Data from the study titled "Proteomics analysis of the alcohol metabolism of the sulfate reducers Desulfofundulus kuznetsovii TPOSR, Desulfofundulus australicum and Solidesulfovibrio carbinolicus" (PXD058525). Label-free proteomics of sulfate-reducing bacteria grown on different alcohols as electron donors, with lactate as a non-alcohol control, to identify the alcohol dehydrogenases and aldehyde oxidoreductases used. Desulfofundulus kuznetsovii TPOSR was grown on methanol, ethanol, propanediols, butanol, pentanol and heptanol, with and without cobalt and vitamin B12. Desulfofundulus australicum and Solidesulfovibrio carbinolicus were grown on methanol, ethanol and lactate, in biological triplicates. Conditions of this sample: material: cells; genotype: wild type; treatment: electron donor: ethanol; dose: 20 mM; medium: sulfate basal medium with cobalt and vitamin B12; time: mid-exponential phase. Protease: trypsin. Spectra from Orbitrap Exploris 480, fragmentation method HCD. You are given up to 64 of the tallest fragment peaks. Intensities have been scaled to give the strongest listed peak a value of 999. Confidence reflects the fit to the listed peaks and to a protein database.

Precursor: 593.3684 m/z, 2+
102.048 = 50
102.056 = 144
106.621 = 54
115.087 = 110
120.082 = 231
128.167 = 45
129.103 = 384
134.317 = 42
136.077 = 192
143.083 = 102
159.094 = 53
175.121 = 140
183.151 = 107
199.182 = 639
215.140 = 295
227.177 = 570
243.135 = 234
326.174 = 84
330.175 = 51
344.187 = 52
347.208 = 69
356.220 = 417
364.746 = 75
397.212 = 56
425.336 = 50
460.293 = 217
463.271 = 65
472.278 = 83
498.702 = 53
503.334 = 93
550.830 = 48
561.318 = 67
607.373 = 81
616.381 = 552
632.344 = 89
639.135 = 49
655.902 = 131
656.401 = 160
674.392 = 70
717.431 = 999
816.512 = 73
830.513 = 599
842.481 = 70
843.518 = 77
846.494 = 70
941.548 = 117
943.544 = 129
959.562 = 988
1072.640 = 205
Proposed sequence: ILEITGVITAR
Probability: 99%
Formula: C53H96N14O16 | Calculated monoisotopic mass: 1184.7129 Da | Precursor error: +7.9 ppm | Matched intensity: 68% | Bond coverage: 8 of 10 | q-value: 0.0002 | Neutral mass: 1184.722 Da
Explained peaks: {"y1": 175.121, "y3": 347.208, "y4": 460.293, "y6": 616.381, "y7": 717.431, "y8": 830.513, "y9": 959.562, "y10": 1072.640, "b2": 227.177, "b3": 356.220, "y3-NH3": 330.175, "y9-H2O": 941.548, "a2": 199.182, "IT internal": 215.140, "LE internal": 243.135, "EIT-H2O internal": 326.174, "EIT internal": 344.187, "imm(E)": 102.056}